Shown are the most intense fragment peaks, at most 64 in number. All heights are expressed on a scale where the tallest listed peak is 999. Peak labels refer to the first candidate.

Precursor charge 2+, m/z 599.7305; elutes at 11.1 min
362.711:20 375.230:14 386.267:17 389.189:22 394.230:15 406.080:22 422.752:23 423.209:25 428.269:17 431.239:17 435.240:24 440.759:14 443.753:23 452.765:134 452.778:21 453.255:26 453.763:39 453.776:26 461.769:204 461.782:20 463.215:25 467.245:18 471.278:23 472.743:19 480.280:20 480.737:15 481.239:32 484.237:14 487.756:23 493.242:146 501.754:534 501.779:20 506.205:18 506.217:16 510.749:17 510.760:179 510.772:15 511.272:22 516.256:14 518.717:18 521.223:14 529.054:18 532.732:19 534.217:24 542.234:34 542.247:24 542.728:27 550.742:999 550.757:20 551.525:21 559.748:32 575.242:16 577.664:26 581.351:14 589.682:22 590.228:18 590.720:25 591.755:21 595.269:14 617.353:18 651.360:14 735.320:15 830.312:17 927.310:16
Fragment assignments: 428.27 y3 +RPR, 595.27 y4 +S(+79.97), 389.19 y6-H3PO4++, 467.25 y7-H3PO4++, 506.22 b4-H3PO4, 550.74 precursor-H3PO4++, 590.72 precursor-H2O++
Leading candidate: S(+79.97)RS(+79.97)IS(+79.97)RPR, likely

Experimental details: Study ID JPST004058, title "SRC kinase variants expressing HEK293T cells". The sample under study is from Homo sapiens. Sample conditions: strain: HEK293T; material: cell lysate; extract: TiO2 phosphopeptide enrichment. Digest: trypsin.